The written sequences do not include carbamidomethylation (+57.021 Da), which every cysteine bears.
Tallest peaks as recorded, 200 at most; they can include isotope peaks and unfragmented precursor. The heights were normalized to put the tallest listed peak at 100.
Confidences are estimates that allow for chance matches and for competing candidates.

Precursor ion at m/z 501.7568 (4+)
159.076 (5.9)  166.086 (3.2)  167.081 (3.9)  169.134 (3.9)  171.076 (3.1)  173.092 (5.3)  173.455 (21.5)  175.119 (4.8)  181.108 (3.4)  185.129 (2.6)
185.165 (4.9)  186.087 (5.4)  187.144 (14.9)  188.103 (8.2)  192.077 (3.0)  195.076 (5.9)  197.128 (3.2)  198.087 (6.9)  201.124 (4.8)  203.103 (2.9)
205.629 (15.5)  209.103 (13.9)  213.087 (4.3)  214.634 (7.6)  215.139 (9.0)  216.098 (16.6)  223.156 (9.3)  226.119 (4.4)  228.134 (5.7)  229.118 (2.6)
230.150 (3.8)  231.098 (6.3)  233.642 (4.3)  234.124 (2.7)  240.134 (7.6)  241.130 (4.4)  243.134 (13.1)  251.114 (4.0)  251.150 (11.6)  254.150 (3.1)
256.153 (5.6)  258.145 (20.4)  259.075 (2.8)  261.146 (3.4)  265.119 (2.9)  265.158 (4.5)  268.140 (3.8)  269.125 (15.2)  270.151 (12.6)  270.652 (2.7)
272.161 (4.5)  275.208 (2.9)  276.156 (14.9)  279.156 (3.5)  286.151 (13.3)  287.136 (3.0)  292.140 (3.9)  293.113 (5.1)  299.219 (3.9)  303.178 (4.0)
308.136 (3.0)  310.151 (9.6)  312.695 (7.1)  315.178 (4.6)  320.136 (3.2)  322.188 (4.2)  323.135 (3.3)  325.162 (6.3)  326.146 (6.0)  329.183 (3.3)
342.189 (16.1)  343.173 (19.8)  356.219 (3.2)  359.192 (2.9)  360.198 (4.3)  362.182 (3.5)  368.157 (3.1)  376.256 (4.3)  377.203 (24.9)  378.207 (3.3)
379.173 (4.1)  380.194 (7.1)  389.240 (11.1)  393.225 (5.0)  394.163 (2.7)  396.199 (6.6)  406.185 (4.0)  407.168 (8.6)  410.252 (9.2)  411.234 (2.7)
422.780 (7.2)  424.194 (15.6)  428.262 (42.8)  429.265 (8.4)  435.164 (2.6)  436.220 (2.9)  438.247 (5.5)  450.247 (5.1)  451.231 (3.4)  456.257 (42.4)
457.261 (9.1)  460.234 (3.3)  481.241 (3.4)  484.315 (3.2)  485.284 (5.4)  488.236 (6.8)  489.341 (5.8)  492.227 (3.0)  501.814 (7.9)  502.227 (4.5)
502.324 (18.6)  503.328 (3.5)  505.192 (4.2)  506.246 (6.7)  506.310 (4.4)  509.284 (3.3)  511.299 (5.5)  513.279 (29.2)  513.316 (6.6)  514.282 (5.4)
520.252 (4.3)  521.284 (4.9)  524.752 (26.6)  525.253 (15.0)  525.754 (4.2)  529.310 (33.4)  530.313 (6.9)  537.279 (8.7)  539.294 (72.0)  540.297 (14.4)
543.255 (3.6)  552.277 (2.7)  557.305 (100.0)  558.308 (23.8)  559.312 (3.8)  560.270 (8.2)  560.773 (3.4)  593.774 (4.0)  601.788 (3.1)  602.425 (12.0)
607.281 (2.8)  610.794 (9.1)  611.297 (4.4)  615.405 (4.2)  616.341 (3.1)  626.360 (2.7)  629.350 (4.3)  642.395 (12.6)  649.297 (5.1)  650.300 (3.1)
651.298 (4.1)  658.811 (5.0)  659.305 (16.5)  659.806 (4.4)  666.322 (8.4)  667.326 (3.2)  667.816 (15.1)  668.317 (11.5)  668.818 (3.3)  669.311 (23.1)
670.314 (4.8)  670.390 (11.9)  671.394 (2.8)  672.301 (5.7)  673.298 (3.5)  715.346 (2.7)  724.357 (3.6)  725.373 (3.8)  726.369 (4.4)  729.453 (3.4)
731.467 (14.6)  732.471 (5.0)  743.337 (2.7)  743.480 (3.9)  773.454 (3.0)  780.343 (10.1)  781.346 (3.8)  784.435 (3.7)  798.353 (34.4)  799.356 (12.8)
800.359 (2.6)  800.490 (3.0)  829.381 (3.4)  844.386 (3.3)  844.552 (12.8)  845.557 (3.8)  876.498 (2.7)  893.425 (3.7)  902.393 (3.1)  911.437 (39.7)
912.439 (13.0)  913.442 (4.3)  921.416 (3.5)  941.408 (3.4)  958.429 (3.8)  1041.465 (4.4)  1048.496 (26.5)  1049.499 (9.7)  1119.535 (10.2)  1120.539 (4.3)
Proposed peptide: ERGITINTAHIEYETEK
Posterior probability: 0.99
Calculated mass: 2002.9960 Da
Precursor error: +1.1 ppm
Explained intensity: 67%
Backbone bonds with an ion: 14 of 16
Protein match: Elongation factor Tu (tuf, Q8R603)
Species: Fusobacterium nucleatum
Order not fixed by the main ion series: E1-R2, E16-K17
Marked peaks:
internal-TA	173.092
internal-AH-CO	181.108
internal-IT-CO	187.144
internal-NT-CO	188.103
internal-IT-H2O	197.128
internal-NT-H2O	198.087
internal-ET-CO	203.103
internal-AH	209.103
internal-ET-H2O	213.087
internal-IT	215.139
internal-NT	216.098
internal-HI-CO	223.156
internal-IN	228.134
internal-ET	231.098
internal-IE	243.134
internal-HI	251.150
internal-GIT-H2O	254.150
y2-H2O+	258.145
internal-EY-CO	265.119
b2-H2O+	268.140
b2-NH3+	269.125
b5-H2O++	270.151
b5-H2O++ 13C	270.652
internal-GIT	272.161
y2+	276.156
b5++	279.156
b2+	286.151
internal-NTA	287.136
internal-TAH-H2O	292.140
internal-EY	293.113
internal-TAH	310.151
a3+	315.178
internal-AHI	322.188
b3-H2O+	325.162
b3-NH3+	326.146
internal-TIN	329.183
b3+	343.173
y3-H2O+	359.192
internal-HIE-H2O	362.182
y3+	377.203
y3+ 13C	378.207
internal-HIE	380.194
internal-YET	394.163
internal-NTAH	424.194
a4+	428.262
a4+ 13C	429.265
b4-H2O+	438.247
internal-AHIE	451.231
b4+	456.257
b4+ 13C	457.261
y4-H2O+	488.236
y4+	506.246
y8++	524.752
y8++ 13C	525.253
y8++ 13C2	525.754
a5+	529.310
a5+ 13C	530.313
b5-H2O+	539.294
b5-H2O+ 13C	540.297
internal-HIEY	543.255
b5+	557.305
b5+ 13C	558.308
b5+ 13C2	559.312
y9++	560.270
y9++ 13C	560.773
y10-H2O++	601.788
y10++	610.794
y10++ 13C	611.297
a6+	642.395
y5-H2O+	651.298
y11-H2O++	658.811
y11-NH3++	659.305
y11-NH3++ 13C	659.806
y11++	667.816
y11++ 13C	668.317
y11++ 13C2	668.818
y5+	669.311
y5+ 13C	670.314
b6+	670.390
b6+ 13C	671.394
y12-H2O++	715.346
y12++	724.357
y6-H2O+	780.343
y6-H2O+ 13C	781.346
b7+	784.435
y6+	798.353
y6+ 13C	799.356
y6+ 13C2	800.359
y7-H2O+	893.425
y7+	911.437
y7+ 13C	912.439
y7+ 13C2	913.442
y8+	1048.496
y8+ 13C	1049.499
y9+	1119.535
y9+ 13C	1120.539

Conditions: The sample was prepared from Fusobacterium nucleatum subsp. nucleatum ATCC 23726. Recorded for this sample: strain: ATCC 23726; material: cells; genome: NZ_CP028109.1. The protein sample was treated with trypsin for digestion. Mass spectrometer Orbitrap Fusion, fragmentation HCD.